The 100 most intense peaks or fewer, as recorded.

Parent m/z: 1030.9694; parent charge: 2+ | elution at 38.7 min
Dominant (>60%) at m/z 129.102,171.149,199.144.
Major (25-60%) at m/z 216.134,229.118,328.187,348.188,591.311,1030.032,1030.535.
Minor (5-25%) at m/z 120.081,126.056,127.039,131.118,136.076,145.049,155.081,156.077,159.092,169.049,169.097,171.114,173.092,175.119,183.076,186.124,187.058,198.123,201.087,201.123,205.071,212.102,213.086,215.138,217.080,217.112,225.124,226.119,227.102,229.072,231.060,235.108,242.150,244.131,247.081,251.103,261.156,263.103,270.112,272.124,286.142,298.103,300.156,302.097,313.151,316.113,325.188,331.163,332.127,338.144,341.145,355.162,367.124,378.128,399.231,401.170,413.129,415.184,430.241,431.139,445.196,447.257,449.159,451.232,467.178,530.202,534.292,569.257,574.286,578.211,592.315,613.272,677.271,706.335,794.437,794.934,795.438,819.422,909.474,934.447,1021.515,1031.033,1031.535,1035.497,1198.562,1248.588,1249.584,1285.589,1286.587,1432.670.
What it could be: {"VVEADDFSYTDLDGSVSKN": 0.99}
Mass error: +1.0 ppm; Cleavages seen: 14 of 18; From protein: Phosphoglucomutase (AA0117_g12174, A0A177DAP4); Measured neutral mass: 2059.924 Da
Peak annotations:
a2: 171.149
b2: 199.144
y3: 348.188
y6: 591.311
b3: 328.187
internal-EAD-18: 298.103
y2: 261.156
immonium F: 120.081
y7: 706.335
immonium Y: 136.076
y12: 1285.589
internal-EADD: 431.139
y10: 1035.497
internal-ADD: 302.097
y8: 819.422
internal-VEA: 300.156
y9: 934.447
y3-17: 331.163
y11: 1198.562
y4: 447.257
internal-EAD: 316.113
internal-VEAD: 415.184
y12 13C: 1286.587
y5: 534.292
y6-17: 574.286
internal-LDG: 286.142
internal-DDF: 378.128
internal-SYTD: 467.178
y2-17: 244.131
internal-DLDG: 401.170
internal-TDLD: 445.196
y6 13C: 592.315
y13: 1432.670

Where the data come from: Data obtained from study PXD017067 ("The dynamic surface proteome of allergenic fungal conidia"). The study profiles surface-exposed and secreted proteins of allergenic fungal conidia by trypsin shaving, comparing the Aspergillus fumigatus surface proteome across growth temperatures and germination stages, and extends the comparison to Alternaria alternata, Penicillium rubens and Cladosporium herbarum. Conditions of this sample: organism: Alternaria alternata; material: resting conidia. Protease: trypsin. The measurements were made on Q Exactive.